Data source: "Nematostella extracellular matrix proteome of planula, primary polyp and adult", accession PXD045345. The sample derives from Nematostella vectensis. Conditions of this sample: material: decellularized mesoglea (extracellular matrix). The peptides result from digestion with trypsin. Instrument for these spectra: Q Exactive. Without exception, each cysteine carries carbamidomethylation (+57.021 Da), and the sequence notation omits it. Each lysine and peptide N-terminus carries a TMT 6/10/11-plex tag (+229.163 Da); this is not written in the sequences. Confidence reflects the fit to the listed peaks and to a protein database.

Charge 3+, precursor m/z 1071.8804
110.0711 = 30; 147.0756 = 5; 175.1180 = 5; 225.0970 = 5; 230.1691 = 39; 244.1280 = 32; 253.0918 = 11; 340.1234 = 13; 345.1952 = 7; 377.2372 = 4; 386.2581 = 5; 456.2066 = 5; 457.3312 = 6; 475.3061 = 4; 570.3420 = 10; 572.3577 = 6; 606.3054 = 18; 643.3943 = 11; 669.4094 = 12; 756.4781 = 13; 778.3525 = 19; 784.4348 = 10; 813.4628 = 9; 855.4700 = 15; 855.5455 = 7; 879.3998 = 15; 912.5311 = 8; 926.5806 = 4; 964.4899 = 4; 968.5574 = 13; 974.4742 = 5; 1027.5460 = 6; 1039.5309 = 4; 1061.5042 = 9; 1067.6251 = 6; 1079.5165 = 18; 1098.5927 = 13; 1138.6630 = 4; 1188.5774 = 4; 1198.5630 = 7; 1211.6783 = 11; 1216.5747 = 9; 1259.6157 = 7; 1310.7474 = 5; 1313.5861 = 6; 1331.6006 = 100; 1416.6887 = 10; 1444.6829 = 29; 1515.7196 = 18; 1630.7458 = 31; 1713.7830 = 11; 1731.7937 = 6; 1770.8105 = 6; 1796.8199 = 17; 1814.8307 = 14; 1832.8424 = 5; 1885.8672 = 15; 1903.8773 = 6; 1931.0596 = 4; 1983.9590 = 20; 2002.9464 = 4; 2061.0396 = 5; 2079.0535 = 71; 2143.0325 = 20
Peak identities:
147.0756 y1 +Q
244.1280 y2 +P
456.2066 y4 +PD
813.4628 y5 +K
912.5311 y6 +V
1098.5927 y8 +AD
1211.6783 y9 +L
1310.7474 y10 +V
377.2372 b1 +F
606.3054 b3 +ND
778.3525 b5 +GD
879.3998 b6 +T
1079.5165 b8 +IS
1216.5747 b9 +H
1331.6006 b10 +D
1444.6829 b11 +I
1515.7196 b12 +A
1630.7458 b13 +D
1731.7937 b14 +T
1832.8424 b15 +T
1903.8773 b16 +A
2002.9464 b17 +V
974.4742 b7-H2O
1061.5042 b8-H2O
1198.5630 b9-H2O
1313.5861 b10-H2O
1713.7830 b14-H2O
1814.8307 b15-H2O
1885.8672 b16-H2O
1188.5774 a9
1416.6887 a11
225.0970 int. SH
253.0918 int. HD
340.1234 int. SHD
457.3312 int. VK
570.3420 int. KPD
572.3577 int. DVK
643.3943 int. ADVK
669.4094 int. DVKP
110.0711 immonium H
230.1691 intact tag
Suggested sequence: FNDGDTISHDIADTTAVLADVKPDPQ
Posterior probability: 99%
Modifications: only the fixed ones | Mass error: -1.5 ppm | Intensity explained: 70% | Bond coverage: 20 of 25 | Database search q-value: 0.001 | Source protein: Tudor domain-containing protein (NEMVEDRAFT_v1g248415, A7T0X8) | Residues: 81-106 | Protein's organism: Nematostella vectensis | Precursor neutral mass: 3212.619 Da | Peptide ends: one end was not made by the enzyme | Order taken from the database: N2-D3, G4-D5, I7-S8, A19-D20, P23-D24